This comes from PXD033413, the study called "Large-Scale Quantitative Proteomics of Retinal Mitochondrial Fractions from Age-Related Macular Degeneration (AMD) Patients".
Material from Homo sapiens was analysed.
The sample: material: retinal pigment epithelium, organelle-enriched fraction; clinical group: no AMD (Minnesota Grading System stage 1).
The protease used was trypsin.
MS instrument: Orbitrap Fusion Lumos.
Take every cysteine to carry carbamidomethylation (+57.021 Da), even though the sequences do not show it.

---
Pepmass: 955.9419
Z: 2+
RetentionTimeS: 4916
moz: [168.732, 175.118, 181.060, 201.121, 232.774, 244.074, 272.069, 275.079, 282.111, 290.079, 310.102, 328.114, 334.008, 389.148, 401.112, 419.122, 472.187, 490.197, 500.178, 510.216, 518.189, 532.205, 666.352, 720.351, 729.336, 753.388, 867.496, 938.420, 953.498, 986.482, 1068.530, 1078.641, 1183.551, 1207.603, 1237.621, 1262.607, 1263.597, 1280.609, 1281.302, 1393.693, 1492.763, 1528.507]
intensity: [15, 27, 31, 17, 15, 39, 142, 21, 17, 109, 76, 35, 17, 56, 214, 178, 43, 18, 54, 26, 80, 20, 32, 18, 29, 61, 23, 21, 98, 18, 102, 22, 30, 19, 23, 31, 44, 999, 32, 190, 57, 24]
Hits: {"ECEVLPDDTVSTLYNR": "firm, 99%"}
Chemical formula: C80H127N21O31S; Calculated monoisotopic mass: 1909.8728 Da; Matched intensity: 81%; Organism: Homo sapiens; Observed mass: 1909.869 Da; Residues whose order the peaks leave open: E1-C2, T9-V10, T12-N15
Ion assignments:
y1	175.118
TV internal	201.121
b2-H2O	272.069
b2	290.079
PDD internal	328.114
CEV internal	389.148
b3-H2O	401.112
b3	419.122
a4	490.197
b4-H2O	500.178
b4	518.189
y5	666.352
y6	753.388
y8	953.498
y9	1068.530
y10	1183.551
y11-H2O	1262.607
y11	1280.609
y12	1393.693
y13	1492.763